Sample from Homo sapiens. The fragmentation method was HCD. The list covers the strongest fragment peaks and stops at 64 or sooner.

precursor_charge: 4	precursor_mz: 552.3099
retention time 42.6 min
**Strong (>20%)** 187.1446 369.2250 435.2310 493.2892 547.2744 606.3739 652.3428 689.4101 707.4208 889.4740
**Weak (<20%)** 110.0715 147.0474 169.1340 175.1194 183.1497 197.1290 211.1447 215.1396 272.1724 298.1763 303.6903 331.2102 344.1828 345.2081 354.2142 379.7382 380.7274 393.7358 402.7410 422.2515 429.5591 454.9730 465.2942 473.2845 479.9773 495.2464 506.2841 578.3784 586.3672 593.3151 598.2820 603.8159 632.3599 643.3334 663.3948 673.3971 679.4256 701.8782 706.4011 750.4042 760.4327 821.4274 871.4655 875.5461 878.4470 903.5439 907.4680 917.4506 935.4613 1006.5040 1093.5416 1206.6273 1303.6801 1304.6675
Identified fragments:
immonium H 110.0715
internal PV-28 169.1340
y1 175.1194
internal PL-28 183.1497
internal LT-28 187.1446
internal PV 197.1290
internal PL 211.1447
internal LT 215.1396
y2 272.1724
internal TPV 298.1763
b6^2 303.6903
b7-18^2 345.2081
b7^2 354.2142
y3 369.2250
b8-18^2 393.7358
b8^2 402.7410
b4 422.2515
y12^3 435.2310
a5 465.2942
b5 493.2892
y9-17^2 495.2464
y4 506.2841
y10^2 547.2744
a6 578.3784
y5 593.3151
internal PLSQGD 598.2820
y11^2 603.8159
b6 606.3739
y12-18^2 643.3334
y12^2 652.3428
a7 679.4256
b7-18 689.4101
y13^2 701.8782
y6 706.4011
b7 707.4208
y14^2 750.4042
y7 821.4274
a9 875.5461
y8 878.4470
b9 903.5439
y9 1006.5040
y10 1093.5416
y11 1206.6273
y12 1303.6801
Rank 1: RPPAALTPVPLSQGDLSHPPR (0.99)
PTMs: none
Chemical formula: C98H160N30O28
Calculated mass: 2205.2018 Da
Mass error: +3.9 ppm
Taxon: Homo sapiens